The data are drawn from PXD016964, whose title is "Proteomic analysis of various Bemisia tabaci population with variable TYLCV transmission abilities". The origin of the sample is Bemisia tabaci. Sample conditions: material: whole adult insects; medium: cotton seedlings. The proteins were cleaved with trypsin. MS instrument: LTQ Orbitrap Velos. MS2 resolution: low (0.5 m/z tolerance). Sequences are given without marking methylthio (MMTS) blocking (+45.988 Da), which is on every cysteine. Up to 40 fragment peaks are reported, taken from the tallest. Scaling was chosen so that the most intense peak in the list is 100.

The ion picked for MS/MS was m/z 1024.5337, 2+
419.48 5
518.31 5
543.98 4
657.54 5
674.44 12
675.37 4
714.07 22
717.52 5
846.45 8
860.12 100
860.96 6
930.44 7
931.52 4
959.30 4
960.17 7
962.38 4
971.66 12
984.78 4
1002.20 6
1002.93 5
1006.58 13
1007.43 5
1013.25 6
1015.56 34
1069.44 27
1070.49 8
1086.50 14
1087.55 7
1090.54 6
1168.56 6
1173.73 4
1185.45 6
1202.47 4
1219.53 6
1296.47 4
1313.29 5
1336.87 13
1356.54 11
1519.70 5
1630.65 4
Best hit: LTDYELQVPWEVRPFR, 90%
PTMs: none
Theoretical neutral mass: 2047.0527 Da
Explained intensity: 65%
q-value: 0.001
Order not shown by the fragments: L1-D3, Y4-E5, L6-Q7, P9-E11, V12-R16
Annotation:
* 543.98 = y(8)++
* 674.44 = y(5)
* 675.37 = y(5) iso1
* 714.07 = y(11)++
* 846.45 = b(7)-NH3
* 860.12 = y(13)++
* 962.38 = b(8)
* 1015.56 = p-H2O++
* 1069.44 = y(8)-NH3
* 1070.49 = y(8)-NH3 iso1
* 1086.50 = y(8)
* 1087.55 = y(8) iso1
* 1168.56 = y(9)-NH3
* 1185.45 = y(9)
* 1296.47 = y(10)-NH3
* 1356.54 = b(11)-H2O